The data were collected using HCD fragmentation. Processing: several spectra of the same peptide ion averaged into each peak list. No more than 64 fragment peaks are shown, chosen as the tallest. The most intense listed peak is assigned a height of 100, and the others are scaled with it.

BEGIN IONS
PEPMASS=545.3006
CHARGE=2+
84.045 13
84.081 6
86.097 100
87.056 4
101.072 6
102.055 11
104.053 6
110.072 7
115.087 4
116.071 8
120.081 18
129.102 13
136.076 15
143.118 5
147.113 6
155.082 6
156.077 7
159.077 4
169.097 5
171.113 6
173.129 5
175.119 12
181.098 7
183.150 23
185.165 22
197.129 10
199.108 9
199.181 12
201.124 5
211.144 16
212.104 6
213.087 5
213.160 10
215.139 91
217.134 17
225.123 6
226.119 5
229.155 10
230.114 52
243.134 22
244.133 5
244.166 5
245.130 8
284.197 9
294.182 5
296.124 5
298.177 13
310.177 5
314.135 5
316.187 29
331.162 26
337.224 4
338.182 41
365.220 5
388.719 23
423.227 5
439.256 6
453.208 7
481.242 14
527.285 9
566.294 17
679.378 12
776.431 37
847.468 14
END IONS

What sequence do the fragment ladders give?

A precursor at m/z 545.3006 with charge 2+ means a neutral mass of 1088.587 Da.

y series read C-terminus first; origin at water plus a proton (19.018):
y1 175.119: +156.101 = R
y2 338.182: +163.063 = Y
y3 453.208: +115.026 = D
y4 566.294: +113.086 = L/I
y5 679.378: +113.084 = L/I
y6 776.431: +97.053 = P
y7 847.468: +71.037 = A
From the end of the y ladder to the whole peptide (MH+): 242.13 = a gap consistent with E + L/I, or K + N

These steps get as far as [242.13]APLLDYR, leaving the gaps open. Each L may be isoleucine.

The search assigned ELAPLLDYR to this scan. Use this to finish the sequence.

EL accounts for the 242.13 gap (calc. 242.127).
Total: 1088.587 Da calculated, 1088.587 Da from the precursor.

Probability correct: 99%
Annotated peaks:
y1 +R	175.119
y2 +Y	338.182
y3 +D	453.208
y4 +L	566.294
y5 +L	679.378
y6 +P	776.431
y6^2	388.719
y7 +A	847.468
b2 +EL	243.134
b2-H2O	225.123
a1	102.055
a2	215.139
internal AP	169.097
internal PL-CO	183.150
internal PL	211.144
internal PLLD	439.256
imm. E-H2O	84.045
imm. L/I	86.097
imm. Y	136.076
b2 M+1	244.133